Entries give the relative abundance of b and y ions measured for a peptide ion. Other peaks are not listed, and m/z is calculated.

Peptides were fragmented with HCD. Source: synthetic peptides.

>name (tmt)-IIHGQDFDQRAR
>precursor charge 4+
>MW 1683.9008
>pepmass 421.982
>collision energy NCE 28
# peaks
175.119	3.0 = y1;
246.156	2.0 = y2;
265.662	100.0 = y4(2+);
297.202	9.0 = b3(2+);
325.713	3.0 = b4(2+);
343.254	7.0 = b1;
389.742	6.0 = b5(2+);
396.709	10.0 = y6(2+);
410.531	4.0 = y10(3+);
447.256	18.0 = b6(2+);
454.223	5.0 = y7(2+);
456.338	22.0 = b2;
518.252	4.0 = y8(2+);
520.790	3.0 = b7(2+);
546.763	28.0 = y9(2+);
578.303	37.0 = b8(2+);
593.397	4.0 = b3;
615.292	2.0 = y10(2+);
650.419	2.0 = b4
$$$$

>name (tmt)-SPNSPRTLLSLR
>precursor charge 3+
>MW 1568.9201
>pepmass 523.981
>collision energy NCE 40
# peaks
175.119	100.0 = y1;
288.203	8.0 = y2;
317.202	54.0 = b1;
375.235	19.0 = y3;
414.255	2.0 = b2;
434.746	11.0 = b6(2+);
478.306	14.0 = y8(2+);
485.269	8.0 = b7(2+);
488.319	29.0 = y4;
521.822	6.0 = y9(2+);
528.298	50.0 = b3;
541.811	25.0 = b8(2+);
578.844	3.0 = y10(2+);
598.353	22.0 = b9(2+);
601.403	25.0 = y5;
615.330	35.0 = b4;
627.370	35.0 = y11(2+);
641.869	43.0 = b10(2+);
698.411	17.0 = b11(2+);
702.451	44.0 = y6;
712.383	2.0 = b5;
1082.616	2.0 = b8;
1195.700	1.0 = b9;
1282.732	2.0 = b10
$$$$

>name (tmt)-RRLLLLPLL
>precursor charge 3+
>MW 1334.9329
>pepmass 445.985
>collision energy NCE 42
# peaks
132.102	32.0 = y1;
271.690	8.0 = b2(2+);
328.232	9.0 = b3(2+);
342.239	2.0 = y3;
384.774	46.0 = b4(2+);
441.316	100.0 = b5(2+);
475.842	23.0 = y8(2+);
497.858	54.0 = b6(2+);
542.372	3.0 = b2;
546.384	13.0 = b7(2+);
768.541	5.0 = b4;
881.625	10.0 = b5
$$$$

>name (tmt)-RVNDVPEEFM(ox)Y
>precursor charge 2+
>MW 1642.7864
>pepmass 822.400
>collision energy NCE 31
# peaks
182.081	6.0 = y1;
329.117	15.0 = y2;
386.271	3.0 = b1;
407.243	7.0 = b5(2+);
455.769	7.0 = b6(2+);
476.185	3.0 = y3;
485.340	2.0 = b2;
520.290	25.0 = b7(2+);
584.812	90.0 = b8(2+);
599.383	4.0 = b3;
658.346	58.0 = b9(2+);
714.410	100.0 = b4;
731.864	23.0 = b10(2+);
813.478	45.0 = b5;
831.323	14.0 = y6;
930.391	3.0 = y7;
1039.573	19.0 = b7;
1168.616	49.0 = b8;
1315.684	17.0 = b9
$$$$

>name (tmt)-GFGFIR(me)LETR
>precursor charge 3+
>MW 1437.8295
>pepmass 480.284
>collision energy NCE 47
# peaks
175.119	80.0 = y1;
276.167	100.0 = y2;
287.192	29.0 = b1;
401.251	1.0 = y6(2+);
405.209	15.0 = y3;
434.260	30.0 = b2;
461.279	6.0 = b6(2+);
491.282	73.0 = b3;
503.296	2.0 = y8(2+);
517.821	1.0 = b7(2+);
518.293	23.0 = y4;
582.342	2.0 = b8(2+);
638.350	30.0 = b4;
751.434	5.0 = b5
$$$$

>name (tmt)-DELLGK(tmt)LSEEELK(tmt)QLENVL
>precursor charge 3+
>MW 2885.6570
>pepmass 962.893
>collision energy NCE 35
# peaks
231.170	19.0 = y2;
345.197	90.5 = b1;
474.240	90.5 = b2;
557.847	100.0 = b6(2+);
587.324	71.4 = b3;
614.389	85.7 = b7(2+);
657.895	47.6 = y9(2+);
700.408	52.4 = b4;
722.416	76.2 = y10(2+);
757.429	14.3 = b5;
786.938	66.7 = y11(2+);
851.469	81.0 = b11(2+);
908.011	33.3 = b12(2+);
1072.656	42.9 = y7;
1086.640	23.8 = b13(2+);
1094.135	19.0 = y15(2+);
1114.687	9.5 = b6;
1150.669	28.6 = b14(2+);
1185.740	14.3 = y8;
1207.212	28.6 = b15(2+);
1227.771	9.5 = b7;
1271.741	28.6 = y18(2+);
1314.783	14.3 = y9;
1328.754	9.5 = b17(2+);
1443.846	14.3 = b9;
1572.889	9.5 = b10;
1659.900	9.5 = y12
$$$$

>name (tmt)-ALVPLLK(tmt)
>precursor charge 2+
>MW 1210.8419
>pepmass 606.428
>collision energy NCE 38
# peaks
301.207	32.0 = b1;
350.252	3.0 = y4(2+);
376.276	25.0 = y1;
414.291	73.0 = b2;
489.360	15.0 = y2;
513.360	69.0 = b3;
602.444	5.0 = y3;
610.413	1.0 = b4;
699.497	100.0 = y4;
723.497	6.0 = b5;
798.565	12.0 = y5;
836.581	3.0 = b6;
911.649	6.0 = y6
$$$$